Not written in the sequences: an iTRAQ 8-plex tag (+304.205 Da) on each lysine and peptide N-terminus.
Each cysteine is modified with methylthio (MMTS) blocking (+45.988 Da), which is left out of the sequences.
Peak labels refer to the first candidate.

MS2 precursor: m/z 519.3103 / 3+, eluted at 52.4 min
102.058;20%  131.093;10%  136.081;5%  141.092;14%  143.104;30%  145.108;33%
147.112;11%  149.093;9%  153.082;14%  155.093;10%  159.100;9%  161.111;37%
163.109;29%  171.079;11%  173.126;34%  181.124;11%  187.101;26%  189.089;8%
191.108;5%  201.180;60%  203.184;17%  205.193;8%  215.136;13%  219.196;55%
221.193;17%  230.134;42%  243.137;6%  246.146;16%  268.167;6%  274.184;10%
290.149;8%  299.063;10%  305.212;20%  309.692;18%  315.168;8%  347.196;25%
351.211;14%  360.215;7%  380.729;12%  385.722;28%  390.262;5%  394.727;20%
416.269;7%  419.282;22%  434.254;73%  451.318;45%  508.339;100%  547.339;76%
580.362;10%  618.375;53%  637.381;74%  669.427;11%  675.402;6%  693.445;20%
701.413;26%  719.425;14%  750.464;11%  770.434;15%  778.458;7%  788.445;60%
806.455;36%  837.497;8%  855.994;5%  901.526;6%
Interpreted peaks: 451.318 [y1], 508.339 [y2], 637.381 [y3], 750.464 [y4], 837.497 [y5], 434.254 [b1], 547.339 [b2], 618.375 [b3], 719.425 [b4], 806.455 [b5], 701.413 [b4-H2O], 788.445 [b5-H2O], 901.526 [b6-H2O], 778.458 [precursor^2], 305.212 [tag ion]
Candidates:
#1 ELATSIEGK | 0.99
Chemical formula: C54[13C]14H118N16[15N]2O22; Theoretical neutral mass: 1554.9078 Da; Matched intensity: 42%; Cleavages seen: 8 of 8; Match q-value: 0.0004

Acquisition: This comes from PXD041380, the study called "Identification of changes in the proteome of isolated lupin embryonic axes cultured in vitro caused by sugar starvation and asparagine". Organisms in this study: Lupinus albus and Lupinus mutabilis. Conditions of this sample: material: embryonic axes; time: 96 h in vitro culture; medium: Heller medium. Digestion enzyme: trypsin. Spectrometer: Q Exactive.